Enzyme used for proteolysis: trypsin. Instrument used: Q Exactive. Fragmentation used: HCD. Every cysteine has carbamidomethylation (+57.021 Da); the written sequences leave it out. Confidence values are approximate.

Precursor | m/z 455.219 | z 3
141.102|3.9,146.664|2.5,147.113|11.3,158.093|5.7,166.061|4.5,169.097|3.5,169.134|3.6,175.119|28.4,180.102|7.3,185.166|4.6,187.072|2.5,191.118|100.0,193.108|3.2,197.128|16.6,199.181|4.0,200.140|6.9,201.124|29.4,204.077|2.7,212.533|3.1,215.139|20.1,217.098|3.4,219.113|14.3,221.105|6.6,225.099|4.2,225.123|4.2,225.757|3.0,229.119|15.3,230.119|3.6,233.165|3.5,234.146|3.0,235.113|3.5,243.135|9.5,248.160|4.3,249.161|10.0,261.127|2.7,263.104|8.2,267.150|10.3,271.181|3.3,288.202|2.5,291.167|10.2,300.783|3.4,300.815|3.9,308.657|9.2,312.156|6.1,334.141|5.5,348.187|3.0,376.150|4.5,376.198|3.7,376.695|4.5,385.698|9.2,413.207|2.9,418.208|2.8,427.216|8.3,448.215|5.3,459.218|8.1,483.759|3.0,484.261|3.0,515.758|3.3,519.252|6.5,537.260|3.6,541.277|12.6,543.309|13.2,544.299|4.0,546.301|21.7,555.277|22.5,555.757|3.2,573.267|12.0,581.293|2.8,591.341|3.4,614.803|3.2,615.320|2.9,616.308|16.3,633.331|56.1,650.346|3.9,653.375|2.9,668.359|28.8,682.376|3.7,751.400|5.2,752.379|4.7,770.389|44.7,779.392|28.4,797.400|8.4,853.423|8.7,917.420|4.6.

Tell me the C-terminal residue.
R (arginine).

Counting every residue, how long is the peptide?
A total of 12 residues.

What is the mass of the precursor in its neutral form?
Mass (neutral) 1362.635 Da, computed as (m/z − 1.00728) × 3.

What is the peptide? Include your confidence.
AFDLM(+15.99)HSGNSIR
Reliability: firm, 99%

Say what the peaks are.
{"175.119": "y1", "288.202": "y2", "546.301": "y5", "633.331": "y6", "770.389": "y7", "385.698": "y7++", "917.420": "y8", "459.218": "y8++", "515.758": "y9++", "573.267": "y10++", "219.113": "b2", "334.141": "b3", "158.093": "y1-NH3", "615.320": "y6-H2O", "616.308": "y6-NH3", "308.657": "y6-NH3++", "752.379": "y7-H2O", "376.695": "y7-H2O++", "853.423": "y8-CH4SO", "427.216": "y8-CH4SO++", "483.759": "y9-CH4SO++", "191.118": "a2", "201.124": "internal-SI", "225.099": "internal-HS", "229.119": "internal-DL", "261.127": "internal-LM(+15.99)", "263.104": "internal-FD", "484.261": "y9-CH4SO++ M+1"}

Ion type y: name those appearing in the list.
y1, y2, y5, y6, y7, y8, y9 and y10.

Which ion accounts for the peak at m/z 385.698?
It is y7++ at m/z 385.698: the last 7 residues (HSGNSIR), charge 2+.

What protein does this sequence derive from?
Alcohol dehydrogenase class-3 (Adh5, P12711), residues 358 to 369.